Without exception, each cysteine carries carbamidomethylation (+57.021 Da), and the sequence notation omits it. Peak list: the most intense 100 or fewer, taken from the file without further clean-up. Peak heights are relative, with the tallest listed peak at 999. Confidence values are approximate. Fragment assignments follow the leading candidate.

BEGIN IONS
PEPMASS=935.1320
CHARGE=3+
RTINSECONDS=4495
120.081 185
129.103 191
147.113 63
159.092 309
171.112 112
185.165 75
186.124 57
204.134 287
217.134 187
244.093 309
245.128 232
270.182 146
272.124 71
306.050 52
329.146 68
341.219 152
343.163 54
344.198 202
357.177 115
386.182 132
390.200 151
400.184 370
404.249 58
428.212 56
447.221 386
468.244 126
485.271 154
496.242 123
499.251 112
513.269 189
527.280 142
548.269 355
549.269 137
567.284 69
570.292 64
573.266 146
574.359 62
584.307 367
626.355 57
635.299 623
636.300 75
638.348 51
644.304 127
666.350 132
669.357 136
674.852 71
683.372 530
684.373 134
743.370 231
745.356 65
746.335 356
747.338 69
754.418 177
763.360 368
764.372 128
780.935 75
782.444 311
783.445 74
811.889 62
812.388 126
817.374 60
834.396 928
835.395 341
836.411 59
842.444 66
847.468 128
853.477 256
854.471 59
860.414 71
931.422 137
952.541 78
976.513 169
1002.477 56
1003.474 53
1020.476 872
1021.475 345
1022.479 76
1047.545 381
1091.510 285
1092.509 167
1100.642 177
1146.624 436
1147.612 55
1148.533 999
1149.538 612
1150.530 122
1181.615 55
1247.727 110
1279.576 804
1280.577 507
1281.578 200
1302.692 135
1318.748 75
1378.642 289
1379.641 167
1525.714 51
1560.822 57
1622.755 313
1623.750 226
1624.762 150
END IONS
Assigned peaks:
147.11 → y1
204.13 → y2
390.20 → y4
447.22 → y5
548.27 → y6
635.30 → y7
763.36 → y8
834.40 → y9
1020.48 → y10
1091.51 → y11
1148.53 → y12
1279.58 → y13
1378.64 → y14
1525.71 → y15
1622.76 → y16
811.89 → y16^2+
272.12 → b3
400.18 → b4
513.27 → b5
584.31 → b6
683.37 → b7
782.44 → b8
853.48 → b9
952.54 → b10
1181.62 → b12
186.12 → y2-18
745.36 → y8-18
746.34 → y8-17
817.37 → y9-17
496.24 → b5-17
567.28 → b6-17
666.35 → b7-17
129.10 → a2
485.27 → a5
171.11 → internal AV
217.13 → internal PF-28
244.09 → internal DQ
245.13 → internal PF
270.18 → internal AVV
329.15 → internal VND
341.22 → internal AVVA
343.16 → internal VDQ
344.20 → internal PFV
357.18 → internal DQI
386.18 → internal WAQ
428.21 → internal DQIA
120.08 → imm(F)
159.09 → imm(W)
549.27 → y6 iso1
636.30 → y7 iso1
684.37 → b7 iso1
747.34 → y8-17 iso1
783.45 → b8 iso1
835.40 → y9 iso1
1021.48 → y10 iso1
1022.48 → y10 iso2
1092.51 → y11 iso1
1149.54 → y12 iso1
1280.58 → y13 iso1
1281.58 → y13 iso2
1379.64 → y14 iso1
1623.75 → y16 iso1
1624.76 → y16 iso2
Leading candidate: GVDQIAVVAVNDPFVMGAWAQSTGGEGK (very high)
PTMs: none; Molecular formula: C123H191N33O40S; Precursor mass error: +3.4 ppm; Backbone bonds with an ion: 23 of 27; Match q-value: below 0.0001; Protein: Glutathione-dependent peroxiredoxin (BruAb1_0500, Q57EP3); Order taken from the database: G1-D3, N11-D12, G25-E26
Apparently also in the isolation window: VLPLLLHGDAAFAGQGVVAECLGLSGLK, charge 3, m/z 935.85; its peaks: y4 404.25, y6 574.36, y8 847.47, y9 976.51, y10 1047.55, b11 1100.64, y11 1146.62, b13 1318.75

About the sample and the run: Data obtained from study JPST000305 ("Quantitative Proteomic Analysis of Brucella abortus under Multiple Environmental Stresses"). Sample organism: Brucella abortus. Sample details: strain: 104-M; material: cells. Proteins were subjected to digestion with trypsin. Recorded on Q Exactive.